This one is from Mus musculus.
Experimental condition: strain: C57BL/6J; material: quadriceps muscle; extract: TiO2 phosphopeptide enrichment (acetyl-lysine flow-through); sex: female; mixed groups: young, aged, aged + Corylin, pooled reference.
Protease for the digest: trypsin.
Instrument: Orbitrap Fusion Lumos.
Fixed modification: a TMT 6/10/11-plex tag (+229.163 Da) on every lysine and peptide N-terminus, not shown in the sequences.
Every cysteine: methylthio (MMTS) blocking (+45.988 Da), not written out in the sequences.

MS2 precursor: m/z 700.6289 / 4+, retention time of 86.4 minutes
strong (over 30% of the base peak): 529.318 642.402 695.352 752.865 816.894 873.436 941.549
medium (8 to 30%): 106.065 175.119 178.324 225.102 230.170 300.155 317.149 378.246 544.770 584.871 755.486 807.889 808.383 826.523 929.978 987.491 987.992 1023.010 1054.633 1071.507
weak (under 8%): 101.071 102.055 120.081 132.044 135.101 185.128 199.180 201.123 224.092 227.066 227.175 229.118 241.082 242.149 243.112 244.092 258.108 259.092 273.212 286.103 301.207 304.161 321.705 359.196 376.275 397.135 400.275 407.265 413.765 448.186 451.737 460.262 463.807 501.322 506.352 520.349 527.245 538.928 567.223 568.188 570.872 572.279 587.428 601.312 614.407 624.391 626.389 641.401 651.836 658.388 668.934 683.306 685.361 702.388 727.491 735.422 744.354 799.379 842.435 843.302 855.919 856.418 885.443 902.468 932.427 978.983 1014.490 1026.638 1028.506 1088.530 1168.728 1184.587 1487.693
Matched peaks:
y1 +R 175.119
y2 +E 304.161
y3 +R 460.262
y5 +IE 702.388
y7 +AE 902.468
y7^2 451.737
y9 +GE 1088.530
y9^2 544.770
y10^2 +L 601.312
y11^2 +T 651.836
y12^2 +S 695.352
y13^2 +N(+0.98) 752.865
y14^2 +Q 816.894
y15^2 +I 873.436
y16^2 +I 929.978
y17^2 +D 987.491
y18^2 +A 1023.010
b1 +A 301.207
b2 +V 400.275
b3 +E 529.318
b4 +I 642.402
b5 +L 755.486
b6 +A 826.523
b7 +D 941.549
b8 +I 1054.633
y4-17 572.279
y5-17 685.361
y7-17 885.443
y8-17 1014.490
y9-17 1071.507
y10-17 1184.587
y13-17 1487.693
y13-17^2 744.354
y14-18^2 807.889
y14-17^2 808.383
y17-17^2 978.983
b4-18 624.391
a1 273.212
a3 501.322
a4 614.407
a5 727.491
a8 1026.638
internal LA 185.128
internal IL-28 199.180
internal VE-28 201.123
internal IL 227.175
internal VE 229.118
internal IQ 242.149
internal QN(+0.98) 244.092
internal GEA 258.108
internal LAD 300.155
Q immonium 101.071
E immonium 102.055
cleaved tag 230.170
y17^2+i 987.992
Peptide: AVEILADIIQN(+0.98)STLGEAEIERER
Assignment confidence: 0.99
Molecular formula: C117[13C]4H204N31[15N]O43
Mass error: +0.0 ppm
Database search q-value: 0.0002
Stretches of unproven order: G15-E16, A17-E18, I19-E20